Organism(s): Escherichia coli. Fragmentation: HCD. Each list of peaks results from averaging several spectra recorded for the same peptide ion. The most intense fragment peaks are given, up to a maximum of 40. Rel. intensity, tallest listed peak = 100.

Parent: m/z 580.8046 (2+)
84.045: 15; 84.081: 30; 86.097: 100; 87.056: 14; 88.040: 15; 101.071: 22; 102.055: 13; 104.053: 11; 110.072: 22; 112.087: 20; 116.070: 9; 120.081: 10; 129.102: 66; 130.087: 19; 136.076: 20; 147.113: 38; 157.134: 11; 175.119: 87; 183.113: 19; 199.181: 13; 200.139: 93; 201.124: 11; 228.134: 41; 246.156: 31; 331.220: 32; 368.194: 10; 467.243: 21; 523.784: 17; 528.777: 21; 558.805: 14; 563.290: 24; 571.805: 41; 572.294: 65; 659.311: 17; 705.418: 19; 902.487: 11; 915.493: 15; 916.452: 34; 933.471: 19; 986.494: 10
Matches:
1. NLGTVSEERR | very high, 99%
Calculated monoisotopic mass: 1159.5945 Da
Matched intensity: 62%
Backbone bonds with an ion: 5 of 9
Organism: Escherichia coli
Residues whose order the peaks leave open: G3-S6
Labelled peaks:
- 84.045: E-H2O immonium
- 86.097: L/I immonium
- 87.056: a1
- 102.055: E immonium
- 112.087: R-NH3 immonium
- 175.119: y1
- 183.113: internal-TV-H2O
- 200.139: a2
- 201.124: internal-TV
- 228.134: b2
- 331.220: y2
- 368.194: b4-H2O
- 467.243: y8++
- 523.784: y9++
- 571.805: precursor-H2O++
- 572.294: b6
- 659.311: y5-NH3
- 916.452: y8-NH3
- 933.471: y8
- 986.494: b9